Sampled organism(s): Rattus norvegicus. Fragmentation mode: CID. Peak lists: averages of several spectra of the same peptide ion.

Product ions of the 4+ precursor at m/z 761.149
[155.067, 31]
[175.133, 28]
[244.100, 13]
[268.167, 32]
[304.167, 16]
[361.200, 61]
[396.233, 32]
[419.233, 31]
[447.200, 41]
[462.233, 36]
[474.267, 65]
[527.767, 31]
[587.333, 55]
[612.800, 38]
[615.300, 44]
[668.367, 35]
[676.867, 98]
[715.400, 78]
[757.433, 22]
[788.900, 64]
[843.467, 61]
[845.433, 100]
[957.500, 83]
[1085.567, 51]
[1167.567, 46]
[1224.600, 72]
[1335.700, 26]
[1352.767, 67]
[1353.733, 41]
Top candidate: ATHHPAPGPGMLGPPSAIPGLQNQQLLGER
Match confidence: 99%
Other possibilities: none
Modifications: none
Elemental formula: C133H213N41O39S
Calculated mass: 3040.5665 Da
Matched intensity: 81%
Cleavages seen: 15 of 29
Source protein: Voltage-dependent L-type calcium channel subunit beta-3 (Cacnb3, P54287)
Protein positions: 359-388
Species: Rattus norvegicus
Residues the ladder does not order: A1-H4, P5-A6, P7-G10, P14-A17, P19-L21, L27-G28, E29-R30
Ions assigned: int(LGP) = 268.167 | y2 = 304.167 | b4 = 447.200 | b10^2 = 462.233 | y4 = 474.267 | b11^2 = 527.767 | y5 = 587.333 | b13^2 = 612.800 | b6 = 615.300 | y12-NH3^2 = 668.367 | y12^2 = 676.867 | y6 = 715.400 | b17^2 = 788.900 | y7 = 843.467 | b18^2 = 845.433 | y8 = 957.500 | y9 = 1085.567 | b12 = 1167.567 | b13 = 1224.600 | y12-NH3 = 1335.700 | y12 = 1352.767